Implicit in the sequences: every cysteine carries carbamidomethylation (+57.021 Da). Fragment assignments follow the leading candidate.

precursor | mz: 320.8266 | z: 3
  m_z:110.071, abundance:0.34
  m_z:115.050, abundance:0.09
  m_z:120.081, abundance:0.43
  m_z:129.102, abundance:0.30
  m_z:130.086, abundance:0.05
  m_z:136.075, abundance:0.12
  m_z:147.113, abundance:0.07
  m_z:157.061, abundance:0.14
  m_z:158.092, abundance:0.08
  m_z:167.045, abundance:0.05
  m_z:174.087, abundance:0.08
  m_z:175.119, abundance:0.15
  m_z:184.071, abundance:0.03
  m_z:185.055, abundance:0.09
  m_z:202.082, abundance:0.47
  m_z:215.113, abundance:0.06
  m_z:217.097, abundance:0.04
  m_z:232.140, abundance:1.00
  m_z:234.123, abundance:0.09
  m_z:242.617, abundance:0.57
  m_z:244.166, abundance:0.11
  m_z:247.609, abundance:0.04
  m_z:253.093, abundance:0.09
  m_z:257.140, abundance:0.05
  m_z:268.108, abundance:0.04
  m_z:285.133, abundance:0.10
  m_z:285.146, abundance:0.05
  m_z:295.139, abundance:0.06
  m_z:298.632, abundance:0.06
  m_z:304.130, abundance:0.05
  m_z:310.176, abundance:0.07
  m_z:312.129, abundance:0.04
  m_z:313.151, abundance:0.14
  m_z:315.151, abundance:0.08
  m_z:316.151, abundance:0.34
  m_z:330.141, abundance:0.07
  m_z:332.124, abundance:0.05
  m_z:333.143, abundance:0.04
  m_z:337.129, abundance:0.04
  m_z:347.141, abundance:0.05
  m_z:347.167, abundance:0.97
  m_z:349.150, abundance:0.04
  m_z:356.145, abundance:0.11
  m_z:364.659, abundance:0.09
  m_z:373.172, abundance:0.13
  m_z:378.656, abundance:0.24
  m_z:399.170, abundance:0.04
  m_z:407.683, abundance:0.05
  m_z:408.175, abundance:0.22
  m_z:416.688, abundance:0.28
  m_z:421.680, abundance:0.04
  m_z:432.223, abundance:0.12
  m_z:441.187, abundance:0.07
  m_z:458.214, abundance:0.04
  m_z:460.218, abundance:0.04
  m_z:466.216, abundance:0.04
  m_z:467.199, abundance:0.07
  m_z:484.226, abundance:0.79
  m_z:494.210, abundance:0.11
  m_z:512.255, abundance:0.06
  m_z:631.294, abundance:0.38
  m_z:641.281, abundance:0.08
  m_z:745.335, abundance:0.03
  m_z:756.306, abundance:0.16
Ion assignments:
- 175.12: y1 +R
- 232.14: y2 +G
- 347.17: y3 +D
- 174.09: y3^2
- 484.23: y4 +H
- 242.62: y4^2
- 631.29: y5 +F
- 316.15: y5^2
- 745.34: y6 +N
- 373.17: y6^2
- 416.69: y7^2 +S
- 158.09: y1-NH3
- 215.11: y2-NH3
- 330.14: y3-NH3
- 466.22: y4-H2O
- 467.20: y4-NH3
- 364.66: y6-NH3^2
- 407.68: y7-H2O^2
- 408.18: y7-NH3^2
- 313.15: b3-NH3
- 460.22: b4-NH3
- 315.15: precursor-NH3^3
- 184.07: int(SN-H2O)
- 202.08: int(SN)
- 253.09: int(HD)
- 257.14: int(FH-CO)
- 285.13: int(FH)
- 349.15: int(SNF)
- 110.07: imm(H)
- 120.08: imm(F)
Putative peptide: KSNFHDGR
Estimated confidence: 0.99
Modified residues: none
Formula: C40H61N15O13
Error: +0.7 ppm
Intensity explained: 72%
Bond coverage: 7 of 7
Source protein: Formin-binding protein 1 (FNBP1, Q96RU3)
Precursor neutral mass: 959.458 Da
Stretches of unproven order: none

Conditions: Derived from Homo sapiens. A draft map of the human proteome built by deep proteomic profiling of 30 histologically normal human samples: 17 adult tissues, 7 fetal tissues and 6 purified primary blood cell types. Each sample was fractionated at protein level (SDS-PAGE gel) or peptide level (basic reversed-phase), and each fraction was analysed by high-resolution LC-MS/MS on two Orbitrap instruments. Sample details: clinical group: histologically normal; time: adult; material: B cells; extract: basic reversed-phase peptide fractionation; method: basic reversed-phase fractionation, LTQ Orbitrap Elite; fraction: 12. Protease: trypsin. Fragmentation was carried out by HCD.